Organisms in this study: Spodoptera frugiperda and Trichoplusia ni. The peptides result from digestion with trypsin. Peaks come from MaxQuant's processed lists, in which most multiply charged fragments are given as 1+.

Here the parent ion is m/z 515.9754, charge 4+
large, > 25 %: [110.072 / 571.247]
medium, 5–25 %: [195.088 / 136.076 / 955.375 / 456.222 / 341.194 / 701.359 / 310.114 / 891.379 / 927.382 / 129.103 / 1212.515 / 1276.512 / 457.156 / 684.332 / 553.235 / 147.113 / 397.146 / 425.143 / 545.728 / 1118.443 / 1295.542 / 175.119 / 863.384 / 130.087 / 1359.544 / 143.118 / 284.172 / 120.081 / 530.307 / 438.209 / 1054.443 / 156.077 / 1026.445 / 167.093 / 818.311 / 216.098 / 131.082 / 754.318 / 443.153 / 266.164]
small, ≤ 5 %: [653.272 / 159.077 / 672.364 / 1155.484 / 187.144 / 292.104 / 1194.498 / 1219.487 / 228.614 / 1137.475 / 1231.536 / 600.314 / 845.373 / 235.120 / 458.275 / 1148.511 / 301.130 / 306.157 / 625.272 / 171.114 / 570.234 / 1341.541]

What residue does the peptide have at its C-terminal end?
Lysine, i.e. K.

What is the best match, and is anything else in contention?
HGDM(ox)LTM(ox)HYTGTLDDGHK
Assignment confidence: high, 99%

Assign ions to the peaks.
110.072 H immonium | 571.247 y5 | 195.088 b2 | 136.076 Y immonium | 955.375 b8 | 456.222 y4 | 341.194 y3 | 310.114 b3 | 891.379 b8-CH4SO | 927.382 a8 | 129.103 y1-H2O | 1212.515 b11-CH4SO | 1276.512 b11 | 684.332 y6 | 553.235 y5-H2O | 147.113 y1 | 425.143 internal-DDGH | 1118.443 b9 | 130.087 y1-NH3 | 1359.544 b12-H2O | 284.172 y2 | 438.209 y4-H2O | 1054.443 b9-CH4SO | 167.093 a2 | 818.311 b7 | 131.082 internal-TG-CO | 754.318 b7-CH4SO | 266.164 y2-H2O | 653.272 b6-H2O | 159.077 internal-TG | 1155.484 b10-CH4SO | 292.104 b3-H2O | 1219.487 b10 | 228.614 y4^2 | 301.130 internal-HY | 570.234 b5